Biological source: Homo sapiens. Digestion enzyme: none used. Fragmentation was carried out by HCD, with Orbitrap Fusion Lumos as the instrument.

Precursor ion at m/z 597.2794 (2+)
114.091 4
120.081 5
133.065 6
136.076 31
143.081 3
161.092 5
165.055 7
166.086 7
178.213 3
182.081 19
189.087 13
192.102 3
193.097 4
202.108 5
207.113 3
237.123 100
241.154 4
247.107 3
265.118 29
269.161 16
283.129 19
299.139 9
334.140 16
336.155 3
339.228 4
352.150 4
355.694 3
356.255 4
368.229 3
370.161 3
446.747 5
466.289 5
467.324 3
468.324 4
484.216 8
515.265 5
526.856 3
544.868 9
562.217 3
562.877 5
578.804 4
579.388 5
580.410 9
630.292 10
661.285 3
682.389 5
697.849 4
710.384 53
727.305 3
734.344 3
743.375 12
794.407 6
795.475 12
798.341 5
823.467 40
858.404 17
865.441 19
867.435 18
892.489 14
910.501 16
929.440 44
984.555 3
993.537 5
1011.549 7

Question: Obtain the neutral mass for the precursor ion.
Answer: 1192.544 Da, which is the difference m/z − 1.00728 multiplied by 2.

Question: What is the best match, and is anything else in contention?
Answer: TYADLDM[+15.9949]VHL (very strong, 99%)

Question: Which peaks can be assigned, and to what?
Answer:
- 269.16: y2
- 368.23: y3
- 515.27: y4
- 630.29: y5
- 743.38: y6
- 858.40: y7
- 929.44: y8
- 265.12: b2
- 336.16: b3
- 114.09: y1-H2O
- 794.41: y7-CH4SO
- 865.44: y8-CH4SO
- 247.11: b2-H2O
- 661.29: b6-H2O
- 237.12: a2
- 136.08: Y immonium